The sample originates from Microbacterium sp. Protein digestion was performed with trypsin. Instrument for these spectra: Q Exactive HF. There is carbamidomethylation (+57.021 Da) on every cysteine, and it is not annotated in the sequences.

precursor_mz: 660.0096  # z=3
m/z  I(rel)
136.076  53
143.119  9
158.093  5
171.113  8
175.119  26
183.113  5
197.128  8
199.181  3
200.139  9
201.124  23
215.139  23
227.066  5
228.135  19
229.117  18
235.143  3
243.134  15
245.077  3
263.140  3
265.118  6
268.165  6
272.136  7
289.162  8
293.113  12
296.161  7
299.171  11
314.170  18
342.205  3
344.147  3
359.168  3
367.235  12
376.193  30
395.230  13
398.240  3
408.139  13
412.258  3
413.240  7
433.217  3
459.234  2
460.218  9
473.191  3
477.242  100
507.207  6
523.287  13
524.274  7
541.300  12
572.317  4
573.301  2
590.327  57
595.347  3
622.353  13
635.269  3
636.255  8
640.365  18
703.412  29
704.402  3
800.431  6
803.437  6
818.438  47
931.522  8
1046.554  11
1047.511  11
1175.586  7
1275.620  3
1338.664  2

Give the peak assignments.
175.119 is y1, 289.162 is y2, 376.193 is y3, 477.242 is y4, 590.327 is y5, 703.412 is y6, 818.438 is y7, 931.522 is y8, 1046.554 is y9, 1175.586 is y10, 1338.664 is y11, 243.134 is b2, 314.170 is b3, 413.240 is b4, 541.300 is b5, 640.365 is b6, 803.437 is b7, 1047.511 is b9, 1275.620 is b11, 158.093 is y1-NH3, 272.136 is y2-NH3, 359.168 is y3-NH3, 459.234 is y4-H2O, 460.218 is y4-NH3, 572.317 is y5-H2O, 573.301 is y5-NH3, 800.431 is y7-H2O, 296.161 is b3-H2O, 395.230 is b4-H2O, 523.287 is b5-H2O, 524.274 is b5-NH3, 622.353 is b6-H2O, 215.139 is a2, 143.119 is int AV-CO, 171.113 is int AV, 200.139 is int VQ-CO, 201.124 is int DI-CO, 227.066 is int ED-H2O, 228.135 is int VQ, 229.117 is int DI, 235.143 is int VY-CO, 245.077 is int ED, 263.140 is int VY, 265.118 is int YE-CO, 293.113 is int YE, 299.171 is int AVQ, 342.205 is int IDL, 344.147 is int DID, 398.240 is int AVQV, 408.139 is int YED, 412.258 is int LAVQ, 473.191 is int EDID, 507.207 is int VYED, 136.076 is imm Y

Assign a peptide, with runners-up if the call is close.
ELAVQVYEDIDLLTSNR
ID confidence: almost certain
Not ruled out: none found

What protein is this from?
RNA helicase (F6W70_05590, A0AAD3X5I7, Microbacterium maritypicum), residues 82 to 98; it is shared, with other genes numbering 3.

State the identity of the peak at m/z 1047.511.
m/z 1047.511 is b9: the first 9 residues (ELAVQVYED), charge 1+.

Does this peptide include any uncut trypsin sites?
Missed sites: 0.

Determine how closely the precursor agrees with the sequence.
The deviation from the calculated m/z of 660.0091 is +0.7 ppm.